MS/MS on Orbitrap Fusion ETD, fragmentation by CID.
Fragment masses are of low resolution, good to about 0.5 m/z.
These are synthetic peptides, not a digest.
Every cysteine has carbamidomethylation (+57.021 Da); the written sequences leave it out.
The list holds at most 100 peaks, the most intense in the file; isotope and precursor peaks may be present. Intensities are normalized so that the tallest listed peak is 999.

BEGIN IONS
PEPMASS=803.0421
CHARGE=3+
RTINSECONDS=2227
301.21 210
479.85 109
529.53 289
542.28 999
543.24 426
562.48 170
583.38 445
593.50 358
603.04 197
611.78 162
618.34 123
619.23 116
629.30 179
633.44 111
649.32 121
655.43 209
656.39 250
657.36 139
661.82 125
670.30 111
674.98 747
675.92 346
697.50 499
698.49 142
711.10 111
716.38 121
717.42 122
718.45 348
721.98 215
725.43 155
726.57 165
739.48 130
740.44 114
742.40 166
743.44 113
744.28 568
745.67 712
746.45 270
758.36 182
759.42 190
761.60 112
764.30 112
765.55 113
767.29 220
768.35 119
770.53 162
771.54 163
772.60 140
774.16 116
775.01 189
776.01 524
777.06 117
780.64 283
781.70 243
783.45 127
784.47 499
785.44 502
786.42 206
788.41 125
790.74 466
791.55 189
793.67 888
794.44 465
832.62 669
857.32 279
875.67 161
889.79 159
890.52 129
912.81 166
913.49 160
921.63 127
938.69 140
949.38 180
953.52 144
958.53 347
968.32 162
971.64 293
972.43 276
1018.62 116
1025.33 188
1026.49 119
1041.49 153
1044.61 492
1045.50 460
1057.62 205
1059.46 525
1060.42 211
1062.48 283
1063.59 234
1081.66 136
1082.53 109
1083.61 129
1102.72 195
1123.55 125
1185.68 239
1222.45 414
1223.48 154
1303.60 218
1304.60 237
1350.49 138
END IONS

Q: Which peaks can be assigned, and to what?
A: 629.30: y5, 744.28: y6 +D, 857.32: y7 +I, 972.43: y8 +D, 1059.46: y9 +S, 1222.45: y10 +Y, 611.78: y10^2+, 1350.49: y11 +Q, 725.43: y12^2+ +V, 912.81: y15^2+ +PYD, 583.38: b5, 958.53: b8 +PYD, 479.85: b8^2+, 1057.62: b9 +V, 529.53: b9^2+, 1185.68: b10 +Q, 593.50: b10^2+, 674.98: b11^2+ +Y, 718.45: b12^2+ +S, 776.01: b13^2+ +D, 832.62: b14^2+ +I, 971.64: b16^2+ +DY, 1102.72: b18^2+ +M[Oxidation]D, 301.21: y3-H2O, 1060.42: y9 isotope, 1223.48: y10 isotope

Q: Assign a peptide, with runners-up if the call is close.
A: RLAEIPYDVQYSDIDYM[Oxidation]DGK (99%)

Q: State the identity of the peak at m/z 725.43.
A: At m/z 725.43: y12^2+, corresponding to the last 12 residues (VQYSDIDYMDGK), charge 2+.

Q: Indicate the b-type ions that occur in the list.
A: b5, b8, b9, b10, b11, b12, b13, b14, b16 and b18.

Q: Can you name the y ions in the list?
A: y5, y6, y7, y8, y9, y10, y11, y12 and y15.